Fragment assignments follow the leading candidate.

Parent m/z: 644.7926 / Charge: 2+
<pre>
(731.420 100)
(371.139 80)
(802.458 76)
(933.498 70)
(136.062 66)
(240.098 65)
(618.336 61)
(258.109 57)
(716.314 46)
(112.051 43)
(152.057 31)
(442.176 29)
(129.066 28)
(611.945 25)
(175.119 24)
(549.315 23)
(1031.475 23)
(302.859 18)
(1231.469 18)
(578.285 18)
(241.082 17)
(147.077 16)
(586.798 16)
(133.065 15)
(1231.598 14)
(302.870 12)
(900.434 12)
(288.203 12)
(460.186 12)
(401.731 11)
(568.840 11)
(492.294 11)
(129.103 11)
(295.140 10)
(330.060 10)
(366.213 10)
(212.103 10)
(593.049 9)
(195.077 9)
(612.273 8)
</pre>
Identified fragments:
| m/z | ion |
|---|---|
| 175.12 | y1 +R |
| 288.20 | y2 +I |
| 492.29 | y4 +GF |
| 549.32 | y5 +G |
| 716.31 | y6 +S(+79.97) |
| 900.43 | y8 +AI |
| 1031.48 | y9 +M |
| 258.11 | b2 +EQ |
| 460.19 | b4 +MA |
| 618.34 | y6-H3PO4 |
| 731.42 | y7-H3PO4 |
| 366.21 | y7-H3PO4++ |
| 802.46 | y8-H3PO4 |
| 401.73 | y8-H3PO4++ |
| 933.50 | y9-H3PO4 |
| 240.10 | b2-H2O |
| 241.08 | b2-NH3 |
| 371.14 | b3-H2O |
| 442.18 | b4-H2O |
Best match: EQMAIS(+79.97)GGFIR (0.99)
Cleavages seen: 8 of 10
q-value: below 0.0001
Protein: Synaptosomal-associated protein 25 (SNAP25, P60880)
Residues: 125-135
Precursor neutral mass: 1287.571 Da

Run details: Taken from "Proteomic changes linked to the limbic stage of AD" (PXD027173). This sample is of Homo sapiens origin. Experimental condition: material: brain tissue, entorhinal cortex; clinical group: Alzheimer's disease (Braak stage III-IV); extract: Fe(III)-IMAC phosphopeptide enrichment. Cleavage enzyme: trypsin. Fragmentation by HCD; spectra measured on Q Exactive HF.